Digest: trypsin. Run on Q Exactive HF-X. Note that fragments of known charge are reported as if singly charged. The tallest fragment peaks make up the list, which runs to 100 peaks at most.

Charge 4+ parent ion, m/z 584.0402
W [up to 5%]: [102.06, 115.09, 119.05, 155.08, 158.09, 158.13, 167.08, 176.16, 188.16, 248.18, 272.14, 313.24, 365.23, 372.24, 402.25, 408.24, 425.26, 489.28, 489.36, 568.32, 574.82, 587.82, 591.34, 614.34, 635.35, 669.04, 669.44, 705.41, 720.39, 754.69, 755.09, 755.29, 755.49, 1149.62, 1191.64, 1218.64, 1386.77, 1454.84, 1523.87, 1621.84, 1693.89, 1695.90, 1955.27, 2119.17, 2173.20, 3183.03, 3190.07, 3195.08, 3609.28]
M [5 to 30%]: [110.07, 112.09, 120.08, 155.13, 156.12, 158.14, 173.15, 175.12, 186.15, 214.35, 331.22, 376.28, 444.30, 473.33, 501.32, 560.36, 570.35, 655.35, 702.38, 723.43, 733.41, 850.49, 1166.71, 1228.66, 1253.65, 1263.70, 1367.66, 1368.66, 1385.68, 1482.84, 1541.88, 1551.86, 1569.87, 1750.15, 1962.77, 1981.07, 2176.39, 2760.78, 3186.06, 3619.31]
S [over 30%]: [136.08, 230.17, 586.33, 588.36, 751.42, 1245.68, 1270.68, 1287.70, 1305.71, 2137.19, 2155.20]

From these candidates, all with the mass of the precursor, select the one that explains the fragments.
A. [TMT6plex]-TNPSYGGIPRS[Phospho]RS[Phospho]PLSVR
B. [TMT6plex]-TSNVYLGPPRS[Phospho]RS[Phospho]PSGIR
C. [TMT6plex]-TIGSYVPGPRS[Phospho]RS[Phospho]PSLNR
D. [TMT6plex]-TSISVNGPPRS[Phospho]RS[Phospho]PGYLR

Final answer: C, [TMT6plex]-TIGSYVPGPRS[Phospho]RS[Phospho]PSLNR. b and y ions with a match: 2 for A, 2 for B, 10 for C and 2 for D.

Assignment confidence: 0.99
Explained peaks:
ion	m/z
imm R-NH3	112.09
imm Y	136.08
y1-NH3	158.09
y1	175.12
cleaved tag	230.17
y2-NH3	272.14
b1	331.22
y3	402.25
internal-PGPR	408.24
b2	444.30
a3	473.33
y4	489.28
b3	501.32
a4	560.36
y5-H2O	568.32
b4-H2O	570.35
y5	586.33
b4	588.36
y6-H3PO4	655.35
a5	723.43
b5-H2O	733.41
b5	751.42
b6	850.49
y12-H3PO4	1385.68
b12-H3PO4	1482.84